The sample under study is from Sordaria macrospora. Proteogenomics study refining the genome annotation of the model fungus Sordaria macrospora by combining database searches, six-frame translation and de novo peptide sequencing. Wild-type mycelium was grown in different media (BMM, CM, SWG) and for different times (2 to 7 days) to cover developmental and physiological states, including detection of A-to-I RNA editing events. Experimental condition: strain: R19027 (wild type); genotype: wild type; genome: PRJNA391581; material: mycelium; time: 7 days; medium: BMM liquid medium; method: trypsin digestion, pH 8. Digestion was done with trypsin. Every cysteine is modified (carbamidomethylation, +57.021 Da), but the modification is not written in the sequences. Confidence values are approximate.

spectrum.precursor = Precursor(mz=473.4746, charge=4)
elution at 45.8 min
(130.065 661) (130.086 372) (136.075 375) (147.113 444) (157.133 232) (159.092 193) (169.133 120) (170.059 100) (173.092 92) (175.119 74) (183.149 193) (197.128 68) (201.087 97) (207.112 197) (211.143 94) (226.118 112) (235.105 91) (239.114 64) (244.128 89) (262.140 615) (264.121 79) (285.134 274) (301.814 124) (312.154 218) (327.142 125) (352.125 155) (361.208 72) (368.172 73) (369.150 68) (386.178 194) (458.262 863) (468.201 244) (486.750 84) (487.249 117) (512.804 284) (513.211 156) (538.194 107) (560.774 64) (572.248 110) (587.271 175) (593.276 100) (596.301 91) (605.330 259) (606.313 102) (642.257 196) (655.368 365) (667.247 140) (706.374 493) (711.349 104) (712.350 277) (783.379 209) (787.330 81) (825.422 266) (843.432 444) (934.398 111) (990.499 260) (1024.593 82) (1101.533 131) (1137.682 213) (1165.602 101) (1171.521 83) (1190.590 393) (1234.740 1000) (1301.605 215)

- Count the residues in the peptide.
  It contains 15 residues.

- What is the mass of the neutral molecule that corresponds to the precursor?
  1889.869 Da. Working: subtract the proton mass 1.00728 from the m/z, then multiply by 4.

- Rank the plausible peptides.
  NDRWEAEFHTFPVDK (0.99)

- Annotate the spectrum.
  130.086 [y1-NH3], 147.113 [y1], 159.092 [Imm-W], 169.133 [internal PV-CO], 173.092 [internal EA-CO], 197.128 [internal PV], 201.087 [internal EA], 239.114 [internal HT], 244.128 [y2-H2O], 262.140 [y2], 285.134 [internal FH], 312.154 [internal PVD], 361.208 [y3], 368.172 [b3-H2O], 369.150 [b3-NH3], 386.178 [b3], 458.262 [y4], 486.750 [y8-H2O(2+)], 487.249 [y8-NH3(2+)], 572.248 [b4], 605.330 [y5], 706.374 [y6], 825.422 [y7-H2O], 843.432 [y7], 990.499 [y8], 1101.533 [y9-H2O], 1190.590 [y10], 1301.605 [y11-H2O]

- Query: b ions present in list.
  b3 and b4.